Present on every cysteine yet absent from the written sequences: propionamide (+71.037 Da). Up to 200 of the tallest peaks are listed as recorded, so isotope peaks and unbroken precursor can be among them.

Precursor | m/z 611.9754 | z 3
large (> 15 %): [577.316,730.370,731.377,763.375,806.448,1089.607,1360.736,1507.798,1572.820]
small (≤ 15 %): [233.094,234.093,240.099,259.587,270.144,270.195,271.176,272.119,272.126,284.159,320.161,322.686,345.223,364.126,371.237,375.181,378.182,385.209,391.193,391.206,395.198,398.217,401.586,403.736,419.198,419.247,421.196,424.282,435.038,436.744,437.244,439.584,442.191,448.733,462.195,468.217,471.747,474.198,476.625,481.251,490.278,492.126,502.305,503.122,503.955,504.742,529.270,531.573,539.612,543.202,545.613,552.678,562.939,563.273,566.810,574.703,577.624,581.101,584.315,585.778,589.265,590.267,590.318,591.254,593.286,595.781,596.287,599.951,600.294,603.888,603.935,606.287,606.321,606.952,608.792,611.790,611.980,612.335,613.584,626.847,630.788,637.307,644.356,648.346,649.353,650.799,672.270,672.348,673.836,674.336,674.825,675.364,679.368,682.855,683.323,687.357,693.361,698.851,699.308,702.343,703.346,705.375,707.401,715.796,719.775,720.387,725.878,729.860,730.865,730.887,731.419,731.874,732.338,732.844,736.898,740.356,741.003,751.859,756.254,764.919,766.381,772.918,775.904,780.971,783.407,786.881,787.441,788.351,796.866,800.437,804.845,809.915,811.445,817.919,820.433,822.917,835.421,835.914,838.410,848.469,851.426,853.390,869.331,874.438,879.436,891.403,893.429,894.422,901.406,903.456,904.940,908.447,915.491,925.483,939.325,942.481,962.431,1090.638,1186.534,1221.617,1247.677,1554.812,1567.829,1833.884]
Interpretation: SCILRPGGSEDASAMLR 0.99
Elemental formula: C74H128N24O26S2
Calculated monoisotopic mass: 1832.8873 Da
Mass error: +9.3 ppm
Matched intensity: 27%
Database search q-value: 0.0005
Protein match: Thimet oligopeptidase (THOP1, P52888)
Position in protein: 643-659
Organism: Homo sapiens
Measured neutral mass: 1832.904 Da
Interpreted peaks: 234.09 a2; 271.18 y2-NH3; 322.69 b5^2+; 391.21 b7-NH3^2+; 419.25 y3; 471.75 b9^2+; 490.28 y4; 543.20 int. PGGSED; 577.32 y5; 595.78 y12^2+; 606.29 p-NH3^3+; 644.36 b5; 648.35 y6; 673.84 y13^2+; 730.37 y14^2+; 763.38 y7; 838.41 b8-NH3; 942.48 b9; 962.43 y9-NH3; 1186.53 b11; 1554.81 y15-H2O; 1572.82 y15; 1833.88 p

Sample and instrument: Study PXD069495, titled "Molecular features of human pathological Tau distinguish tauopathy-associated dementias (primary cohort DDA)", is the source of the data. Biological source: Homo sapiens. The sample: material: cerebral cortex; clinical group: Alzheimer disease; extract: sarkosyl-insoluble fraction. The peptides result from digestion with trypsin. Analysis was carried out on timsTOF Pro.